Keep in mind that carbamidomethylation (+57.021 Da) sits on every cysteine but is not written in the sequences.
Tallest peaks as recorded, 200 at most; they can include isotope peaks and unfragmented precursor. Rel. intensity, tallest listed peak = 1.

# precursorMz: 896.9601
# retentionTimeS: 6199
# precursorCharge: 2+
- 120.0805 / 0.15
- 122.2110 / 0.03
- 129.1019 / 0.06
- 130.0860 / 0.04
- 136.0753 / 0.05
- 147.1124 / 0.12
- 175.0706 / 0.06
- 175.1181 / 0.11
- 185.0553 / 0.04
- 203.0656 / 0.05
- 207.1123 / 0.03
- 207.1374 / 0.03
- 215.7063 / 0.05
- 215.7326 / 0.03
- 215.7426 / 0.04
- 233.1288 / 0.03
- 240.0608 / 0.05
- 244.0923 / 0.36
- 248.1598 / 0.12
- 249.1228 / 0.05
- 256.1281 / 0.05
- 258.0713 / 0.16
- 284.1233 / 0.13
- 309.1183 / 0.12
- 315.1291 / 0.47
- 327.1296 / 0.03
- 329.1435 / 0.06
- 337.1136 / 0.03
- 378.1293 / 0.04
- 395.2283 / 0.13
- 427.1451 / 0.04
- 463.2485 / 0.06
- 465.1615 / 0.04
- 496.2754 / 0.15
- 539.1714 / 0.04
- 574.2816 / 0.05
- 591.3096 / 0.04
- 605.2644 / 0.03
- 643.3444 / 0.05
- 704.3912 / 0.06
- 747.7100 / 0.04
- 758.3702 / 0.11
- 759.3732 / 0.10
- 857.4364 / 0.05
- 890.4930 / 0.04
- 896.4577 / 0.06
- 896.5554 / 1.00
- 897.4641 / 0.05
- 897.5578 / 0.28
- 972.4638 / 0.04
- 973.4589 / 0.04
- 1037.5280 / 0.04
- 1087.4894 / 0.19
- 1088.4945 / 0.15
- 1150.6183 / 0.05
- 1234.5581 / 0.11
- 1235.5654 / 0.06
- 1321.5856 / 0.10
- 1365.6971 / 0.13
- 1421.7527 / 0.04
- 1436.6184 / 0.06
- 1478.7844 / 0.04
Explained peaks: 129.1019 (y1-H2O) | 130.0860 (y1-NH3) | 147.1124 (y1) | 244.0923 (b2) | 315.1291 (b3) | 463.2485 (y5) | 574.2816 (y6-NH3) | 591.3096 (y6) | 704.3912 (y7) | 890.4930 (y9) | 1037.5280 (y10) | 1150.6183 (y11) | 1365.6971 (y13) | 1478.7844 (y14)
Top hit: NEAISQLM[+15.9949]SVIQGATSK
Est. probability: 99%
Modifications: oxidation on M8 | Precursor mass error: +1.1 ppm | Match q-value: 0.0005 | Observed mass: 1791.906 Da | Residues whose order the peaks leave open: N1-E2, S5-Q6, S9-V10, G13-S16

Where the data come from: The protease here was trypsin. Measured on Q Exactive HF.